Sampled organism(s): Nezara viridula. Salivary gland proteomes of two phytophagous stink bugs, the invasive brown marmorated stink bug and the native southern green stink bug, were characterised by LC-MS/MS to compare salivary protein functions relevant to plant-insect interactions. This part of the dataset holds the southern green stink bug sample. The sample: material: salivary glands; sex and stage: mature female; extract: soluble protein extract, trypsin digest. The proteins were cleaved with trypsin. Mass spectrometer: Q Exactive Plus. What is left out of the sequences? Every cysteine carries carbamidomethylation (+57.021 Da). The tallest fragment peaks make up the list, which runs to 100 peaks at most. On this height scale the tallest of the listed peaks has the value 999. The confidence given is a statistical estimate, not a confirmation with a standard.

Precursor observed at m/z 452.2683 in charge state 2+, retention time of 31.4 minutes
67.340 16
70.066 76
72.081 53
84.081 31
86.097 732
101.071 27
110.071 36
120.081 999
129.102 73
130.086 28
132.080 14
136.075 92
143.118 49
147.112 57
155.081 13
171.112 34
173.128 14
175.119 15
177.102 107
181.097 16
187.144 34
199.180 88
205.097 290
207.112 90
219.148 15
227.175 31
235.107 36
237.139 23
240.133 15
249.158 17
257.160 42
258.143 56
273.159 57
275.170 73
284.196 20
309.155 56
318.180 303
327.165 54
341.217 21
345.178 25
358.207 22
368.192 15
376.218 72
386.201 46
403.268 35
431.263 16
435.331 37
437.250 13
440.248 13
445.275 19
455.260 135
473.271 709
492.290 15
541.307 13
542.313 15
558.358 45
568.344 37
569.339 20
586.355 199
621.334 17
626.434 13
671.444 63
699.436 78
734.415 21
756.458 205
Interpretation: EKKSIGNK
ID confidence: 75%
Neutral mass: 902.522 Da
Annotated peaks:
| m/z | ion |
|---|---|
| 84.081 | imm K-NH3 |
| 86.097 | imm L/I |
| 129.102 | y1-H2O |
| 130.086 | y1-NH3 |
| 143.118 | int IG-CO |
| 147.112 | y1 |
| 171.112 | int IG |
| 237.139 | b4++ |
| 240.133 | b2-H2O |
| 258.143 | b2 |
| 318.180 | y3 |
| 431.263 | y4 |
| 445.275 | a4 |
| 455.260 | b4-H2O |
| 473.271 | b4 |
| 558.358 | a5 |
| 568.344 | b5-H2O |
| 586.355 | b5 |